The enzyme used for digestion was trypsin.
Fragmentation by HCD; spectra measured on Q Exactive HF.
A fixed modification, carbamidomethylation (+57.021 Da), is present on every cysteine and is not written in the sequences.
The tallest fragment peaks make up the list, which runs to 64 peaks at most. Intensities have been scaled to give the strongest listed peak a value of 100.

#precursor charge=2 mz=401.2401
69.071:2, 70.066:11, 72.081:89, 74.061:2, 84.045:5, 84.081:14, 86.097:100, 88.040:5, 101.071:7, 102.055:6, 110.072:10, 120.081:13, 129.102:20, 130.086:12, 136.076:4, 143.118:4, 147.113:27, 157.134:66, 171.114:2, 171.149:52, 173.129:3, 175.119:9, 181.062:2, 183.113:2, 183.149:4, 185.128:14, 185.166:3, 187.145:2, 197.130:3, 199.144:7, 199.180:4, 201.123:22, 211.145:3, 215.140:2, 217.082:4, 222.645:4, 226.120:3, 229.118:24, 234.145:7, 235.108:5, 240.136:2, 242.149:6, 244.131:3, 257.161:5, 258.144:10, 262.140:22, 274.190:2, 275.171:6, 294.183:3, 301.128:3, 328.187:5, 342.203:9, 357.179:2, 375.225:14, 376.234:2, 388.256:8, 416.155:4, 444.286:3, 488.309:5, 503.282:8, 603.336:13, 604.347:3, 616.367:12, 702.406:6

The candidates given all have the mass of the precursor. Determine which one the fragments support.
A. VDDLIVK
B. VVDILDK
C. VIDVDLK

Answer: B
How many b and y ions does each candidate match? 2 for A, 7 for B and 4 for C.

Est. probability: 0.99
Matched peaks: imm(L/I) (86.10); imm(V) (72.08); a(2) (171.15); y(1) (147.11); int(DI) (229.12); y(2) (262.14); int(DI-CO) (201.12); y(1)-H2O (129.10); y(3) (375.23); imm(K-NH3) (84.08); y(5) (603.34); y(1)-NH3 (130.09); int(DIL) (342.20); b(2) (199.14); y(6) (702.41); imm(D) (88.04); int(VDI) (328.19); y(4) (488.31); y(2)-H2O (244.13)